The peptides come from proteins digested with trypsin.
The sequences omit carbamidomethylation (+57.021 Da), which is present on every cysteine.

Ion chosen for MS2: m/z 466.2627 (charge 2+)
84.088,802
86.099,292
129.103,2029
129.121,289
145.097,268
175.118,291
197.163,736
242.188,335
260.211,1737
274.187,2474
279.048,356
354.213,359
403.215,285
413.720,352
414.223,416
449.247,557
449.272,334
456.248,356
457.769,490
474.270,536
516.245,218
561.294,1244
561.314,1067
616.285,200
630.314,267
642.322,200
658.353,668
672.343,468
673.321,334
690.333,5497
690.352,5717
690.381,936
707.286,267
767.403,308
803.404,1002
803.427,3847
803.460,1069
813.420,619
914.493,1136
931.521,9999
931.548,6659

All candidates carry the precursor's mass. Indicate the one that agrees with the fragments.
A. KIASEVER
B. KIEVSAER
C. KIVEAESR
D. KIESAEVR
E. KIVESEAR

The answer is D, KIESAEVR. Series b and y, matched ions: 4 for A, 5 for B, 4 for C, 8 for D and 4 for E.

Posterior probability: 99%
Assigned peaks: 86.099 -> imm(L/I) | 175.118 -> y1 | 242.188 -> b2 | 274.187 -> y2 | 456.248 -> y4-H2O | 474.270 -> y4 | 561.294 -> y5 | 658.353 -> b6 | 672.343 -> y6-H2O | 673.321 -> y6-NH3 | 690.333 -> y6 | 803.427 -> y7 | 931.521 -> precursor